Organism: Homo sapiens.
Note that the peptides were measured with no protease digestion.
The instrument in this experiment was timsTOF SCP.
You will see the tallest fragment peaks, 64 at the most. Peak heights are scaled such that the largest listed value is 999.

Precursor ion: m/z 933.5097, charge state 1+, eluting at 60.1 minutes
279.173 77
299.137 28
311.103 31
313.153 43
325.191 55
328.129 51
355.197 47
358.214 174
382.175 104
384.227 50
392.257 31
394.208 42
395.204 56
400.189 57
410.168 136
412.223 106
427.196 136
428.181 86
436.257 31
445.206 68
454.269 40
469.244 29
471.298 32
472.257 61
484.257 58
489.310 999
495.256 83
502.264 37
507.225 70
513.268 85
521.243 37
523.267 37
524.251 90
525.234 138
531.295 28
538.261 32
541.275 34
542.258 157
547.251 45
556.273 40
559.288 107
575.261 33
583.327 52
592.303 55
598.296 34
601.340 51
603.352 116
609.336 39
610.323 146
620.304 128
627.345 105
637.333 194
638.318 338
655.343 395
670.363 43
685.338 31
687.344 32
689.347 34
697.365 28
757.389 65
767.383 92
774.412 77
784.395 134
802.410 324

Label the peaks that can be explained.
279.173,y2 +FL
392.257,y3 +L
489.310,y4 +P
603.352,y5 +N
445.206,b5
542.258,b6 +P
655.343,b7 +L
802.410,b8 +F
471.298,y4-H2O
313.153,b4-H2O
427.196,b5-H2O
428.181,b5-NH3
524.251,b6-H2O
525.234,b6-NH3
637.333,b7-H2O
638.318,b7-NH3
784.395,b8-H2O
627.345,a7
774.412,a8
299.137,int(SNP)
325.191,int(NPL)
358.214,int(PLF)
412.223,int(SNPL)
472.257,int(NPLF)

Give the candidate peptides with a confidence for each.
1. GSVSNPLFL (near certain, 99%)